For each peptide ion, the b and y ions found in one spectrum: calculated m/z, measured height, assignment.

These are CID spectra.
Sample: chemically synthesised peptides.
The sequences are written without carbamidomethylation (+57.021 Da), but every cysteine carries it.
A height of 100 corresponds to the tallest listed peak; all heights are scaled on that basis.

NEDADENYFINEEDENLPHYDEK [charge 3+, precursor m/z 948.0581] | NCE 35
276.155:2% [y_2]
359.120:5% [b_3]
391.182:2% [y_3]
430.157:3% [b_4]
508.246:1% [y_8(2+)]
545.184:4% [b_5]
554.246:4% [y_4]
572.767:2% [y_9(2+)]
630.281:3% [y_10(2+)]
674.226:3% [b_6]
691.305:2% [y_5]
694.802:4% [y_11(2+)]
759.323:5% [y_12(2+)]
788.357:27% [y_6]
816.345:22% [y_13(2+)]
872.887:17% [y_14(2+)]
901.441:4% [y_7]
1015.484:3% [y_8]
1084.974:26% [y_17(2+)]
1098.401:2% [b_9]
1144.527:3% [y_9]
1149.495:22% [y_18(2+)]
1207.009:46% [y_19(2+)]
1211.485:4% [b_10]
1226.496:2% [b_20(2+)]
1242.527:37% [y_20(2+)]
1259.554:2% [y_10]
1284.010:3% [b_21(2+)]
1300.041:100% [y_21(2+)]
1325.528:1% [b_11]
1348.531:2% [b_22(2+)]
1364.562:2% [y_22(2+)]
1388.596:2% [y_11]
1631.682:2% [y_13]

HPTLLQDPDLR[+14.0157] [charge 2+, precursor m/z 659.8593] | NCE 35
189.135:3% [y_1]
235.119:49% [b_2]
302.219:100% [y_2]
336.167:1% [b_3]
403.214:3% [b_7(2+)]
417.246:2% [y_3]
435.738:3% [y_7(2+)]
449.251:2% [b_4]
451.740:1% [b_8(2+)]
492.280:3% [y_8(2+)]
509.254:5% [b_9(2+)]
514.298:61% [y_4]
542.803:5% [y_9(2+)]
562.335:6% [b_5]
565.796:2% [b_10(2+)]
591.330:38% [y_10(2+)]
629.325:18% [y_5]
690.393:4% [b_6]
757.384:7% [y_6]
805.420:37% [b_7]
870.468:9% [y_7]
902.473:3% [b_8]
983.552:8% [y_8]
1017.500:58% [b_9]
1084.600:67% [y_9]
1130.584:6% [b_10]
1181.652:4% [y_10]

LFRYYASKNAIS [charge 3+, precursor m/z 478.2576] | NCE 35
372.197:2% [b_5(2+)]
407.716:3% [b_6(2+)]
417.261:1% [b_3]
427.224:4% [y_8(2+)]
580.324:2% [b_4]
586.807:2% [y_10(2+)]
607.819:23% [b_10(2+)]
619.341:3% [y_6]
660.341:2% [y_11(2+)]
664.362:100% [b_11(2+)]
690.378:2% [y_7]
743.388:2% [b_5]
814.425:2% [b_6]
901.457:2% [b_7]

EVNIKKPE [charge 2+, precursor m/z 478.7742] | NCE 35
229.118:8% [b_2]
245.113:67% [y_2]
343.161:25% [b_3]
364.719:100% [y_6(2+)]
373.208:42% [y_3]
405.248:17% [b_7(2+)]
414.253:75% [y_7(2+)]
456.245:17% [b_4]
501.303:67% [y_4]
614.387:25% [y_5]
712.435:17% [b_6]
728.430:50% [y_6]

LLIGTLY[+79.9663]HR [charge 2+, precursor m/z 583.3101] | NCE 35
175.119:2% [y_1]
227.175:18% [b_2]
312.178:5% [y_2]
334.649:1% [y_4(2+)]
340.259:4% [b_3]
385.173:6% [y_5(2+)]
397.281:4% [b_4]
413.684:26% [y_6(2+)]
470.226:100% [y_7(2+)]
496.254:3% [b_8(2+)]
498.329:8% [b_5]
526.768:22% [y_8(2+)]
555.208:58% [y_3]
611.413:2% [b_6]
668.292:16% [y_4]
769.339:17% [y_5]
826.361:53% [y_6]
854.442:2% [b_7]
939.445:31% [y_7]
991.501:3% [b_8]